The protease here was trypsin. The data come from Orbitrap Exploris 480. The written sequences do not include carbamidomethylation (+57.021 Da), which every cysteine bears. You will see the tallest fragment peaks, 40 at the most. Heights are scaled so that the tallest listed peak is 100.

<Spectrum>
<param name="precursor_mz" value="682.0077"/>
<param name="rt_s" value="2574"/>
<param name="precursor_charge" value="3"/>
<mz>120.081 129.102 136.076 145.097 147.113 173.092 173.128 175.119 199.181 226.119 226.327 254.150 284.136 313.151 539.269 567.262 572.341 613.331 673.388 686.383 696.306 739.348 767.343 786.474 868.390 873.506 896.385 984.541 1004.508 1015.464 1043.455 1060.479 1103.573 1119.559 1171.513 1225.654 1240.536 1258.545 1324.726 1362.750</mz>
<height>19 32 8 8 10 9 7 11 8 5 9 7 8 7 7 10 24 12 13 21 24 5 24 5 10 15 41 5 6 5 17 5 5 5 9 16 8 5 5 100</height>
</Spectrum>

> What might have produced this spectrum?
SREGHEAEFQSLTPSQIK [very strong]

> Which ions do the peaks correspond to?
{"Imm-F": 120.081, "y1-18": 129.102, "y1": 147.113, "b5^2": 284.136, "int. PSQ": 313.151, "a5": 539.269, "b5": 567.262, "y5": 572.341, "y6": 673.388, "b6": 696.306, "a7": 739.348, "b7": 767.343, "y7": 786.474, "a8": 868.390, "y8": 873.506, "b8": 896.385, "y9-17": 984.541, "a9": 1015.464, "b9": 1043.455, "b10": 1171.513, "b11-18": 1240.536, "b11": 1258.545}

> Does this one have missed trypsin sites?
Count: 1. Location: after R2.

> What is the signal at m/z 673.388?
m/z 673.388: y6, the last 6 residues (TPSQIK), charge 1+.

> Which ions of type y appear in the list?
y1, y5, y6, y7 and y8.

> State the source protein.
Similar to human chromosome 1 open reading frame 198 (C19h1orf198, D3ZY47), residues 199 to 216.